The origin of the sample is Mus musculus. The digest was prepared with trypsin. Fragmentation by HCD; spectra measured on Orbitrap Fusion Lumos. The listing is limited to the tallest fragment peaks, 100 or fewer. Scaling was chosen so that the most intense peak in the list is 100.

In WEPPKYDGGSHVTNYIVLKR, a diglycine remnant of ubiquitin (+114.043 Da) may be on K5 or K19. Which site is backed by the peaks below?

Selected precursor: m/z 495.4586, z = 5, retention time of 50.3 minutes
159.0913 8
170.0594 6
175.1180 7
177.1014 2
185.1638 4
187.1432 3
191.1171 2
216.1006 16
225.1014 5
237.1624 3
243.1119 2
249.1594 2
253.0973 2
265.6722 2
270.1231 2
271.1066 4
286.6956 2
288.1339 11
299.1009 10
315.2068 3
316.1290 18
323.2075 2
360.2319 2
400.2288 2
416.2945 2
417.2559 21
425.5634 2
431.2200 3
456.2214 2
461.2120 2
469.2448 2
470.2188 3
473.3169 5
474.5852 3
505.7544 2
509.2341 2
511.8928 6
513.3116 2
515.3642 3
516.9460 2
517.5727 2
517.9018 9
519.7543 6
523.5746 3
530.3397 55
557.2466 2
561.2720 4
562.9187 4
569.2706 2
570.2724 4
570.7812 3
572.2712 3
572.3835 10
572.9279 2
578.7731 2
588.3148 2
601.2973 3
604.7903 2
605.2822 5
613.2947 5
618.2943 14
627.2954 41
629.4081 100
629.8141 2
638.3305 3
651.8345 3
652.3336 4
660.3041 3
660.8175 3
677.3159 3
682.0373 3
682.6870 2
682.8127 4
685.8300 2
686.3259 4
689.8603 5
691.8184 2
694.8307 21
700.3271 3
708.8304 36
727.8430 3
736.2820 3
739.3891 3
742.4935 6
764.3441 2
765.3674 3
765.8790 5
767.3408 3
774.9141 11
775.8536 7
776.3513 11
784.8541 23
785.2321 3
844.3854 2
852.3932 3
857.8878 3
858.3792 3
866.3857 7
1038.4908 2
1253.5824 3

It sits on K19: WEPPKYDGGSHVTNYIVLK(gg)R. y(2) at 417.2559, y(3) at 530.3397 and y(4) at 629.4081 can be explained by K19 but not by K5.

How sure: very strong, 99%
Fragment annotation: y(1) (175.1180), y(2) (417.2559), y(3) (530.3397), y(3)++ (265.6722), y(4) (629.4081), y(4)++ (315.2068), y(5) (742.4935), b(2) (316.1290), b(5) (638.3305), b(12)++ (677.3159), b(13)++ (727.8430), b(14)++ (784.8541), b(14)+++ (523.5746), b(15)++ (866.3857), y(2)-NH3 (400.2288), y(3)-NH3 (513.3116), b(14)-H2O++ (775.8536), b(14)-NH3++ (776.3513), b(15)-NH3++ (857.8878), a(2) (288.1339), int. PPK (323.2075), int. PPKYD (601.2973), imm W (159.0913)